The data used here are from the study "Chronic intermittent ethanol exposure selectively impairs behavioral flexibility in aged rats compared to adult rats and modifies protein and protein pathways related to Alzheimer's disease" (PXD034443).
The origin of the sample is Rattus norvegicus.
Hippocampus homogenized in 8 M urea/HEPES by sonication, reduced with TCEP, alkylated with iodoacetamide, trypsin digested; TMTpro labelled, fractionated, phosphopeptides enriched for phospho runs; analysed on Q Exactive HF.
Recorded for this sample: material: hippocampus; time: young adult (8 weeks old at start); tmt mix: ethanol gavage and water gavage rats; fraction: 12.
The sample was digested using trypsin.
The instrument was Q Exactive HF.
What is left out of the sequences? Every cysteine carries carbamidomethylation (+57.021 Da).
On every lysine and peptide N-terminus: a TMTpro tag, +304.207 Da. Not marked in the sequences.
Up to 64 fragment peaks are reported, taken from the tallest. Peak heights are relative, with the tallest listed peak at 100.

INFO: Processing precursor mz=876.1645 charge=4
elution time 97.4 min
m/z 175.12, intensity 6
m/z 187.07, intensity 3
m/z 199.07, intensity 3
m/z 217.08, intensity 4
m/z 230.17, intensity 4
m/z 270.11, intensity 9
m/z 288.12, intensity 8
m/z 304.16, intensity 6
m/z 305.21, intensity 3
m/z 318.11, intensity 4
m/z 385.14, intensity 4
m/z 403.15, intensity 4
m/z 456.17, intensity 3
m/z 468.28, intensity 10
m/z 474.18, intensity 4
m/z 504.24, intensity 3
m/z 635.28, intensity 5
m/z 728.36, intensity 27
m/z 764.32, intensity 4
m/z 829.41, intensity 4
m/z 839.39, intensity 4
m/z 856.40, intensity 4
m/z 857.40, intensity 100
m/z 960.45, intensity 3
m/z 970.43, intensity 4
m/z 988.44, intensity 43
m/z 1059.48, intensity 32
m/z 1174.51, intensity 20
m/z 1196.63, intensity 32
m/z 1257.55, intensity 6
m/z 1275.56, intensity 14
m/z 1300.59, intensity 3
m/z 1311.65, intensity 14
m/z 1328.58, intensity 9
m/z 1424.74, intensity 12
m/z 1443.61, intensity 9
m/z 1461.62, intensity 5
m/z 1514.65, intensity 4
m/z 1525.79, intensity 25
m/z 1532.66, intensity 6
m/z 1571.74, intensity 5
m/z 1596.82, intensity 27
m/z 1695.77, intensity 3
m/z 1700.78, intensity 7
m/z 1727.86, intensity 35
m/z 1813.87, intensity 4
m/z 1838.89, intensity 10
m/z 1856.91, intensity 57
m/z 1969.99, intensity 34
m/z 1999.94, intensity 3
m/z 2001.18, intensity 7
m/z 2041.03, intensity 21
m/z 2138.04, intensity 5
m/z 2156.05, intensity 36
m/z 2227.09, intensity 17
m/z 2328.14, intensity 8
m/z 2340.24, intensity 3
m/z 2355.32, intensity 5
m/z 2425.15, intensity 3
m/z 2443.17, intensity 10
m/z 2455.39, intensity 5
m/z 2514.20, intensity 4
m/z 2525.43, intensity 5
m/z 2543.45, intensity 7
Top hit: YMEEMADTADAIEMATLDKEMAEER 99%
Modified residues: only the fixed ones; Chemical formula: C134[13C]14H239N31[15N]4O53S4; Calculated monoisotopic mass: 3500.6316 Da; Precursor error: -0.8 ppm; Bonds covered: 22 of 24; Neutral mass: 3500.629 Da
Peak annotations: b4 = 857.40; y13 = 1856.91; b5 = 988.44; y16 = 2156.05; y12 = 1727.86; y14 = 1969.99; b6 = 1059.48; y7 = 1196.63; y11 = 1596.82; b3 = 728.36; y10 = 1525.79; y15 = 2041.03; b7 = 1174.51; y17 = 2227.09; y8 = 1311.65; b8 = 1275.56; y9 = 1424.74; y13-18 = 1838.89; y19 = 2443.17; b1 = 468.28; b9-18 = 1328.58; b10-18 = 1443.61; int. ADT-18 = 270.11; y18 = 2328.14; int. ADT = 288.12; y2 = 304.16; b11 = 1532.66; b8-18 = 1257.55; y1 = 175.12; y5 = 635.28; b10 = 1461.62; y16-18 = 2138.04; int. DT = 217.08; a4 = 829.41; b4-18 = 839.39; int. DTAD = 403.15; y20 = 2514.20; int. MAD = 318.11; y6 = 764.32; b5-18 = 970.43; b11-18 = 1514.65; a5 = 960.45; y19-18 = 2425.15; y4 = 504.24; int. AD = 187.07; whole tag = 305.21; int. DT-18 = 199.07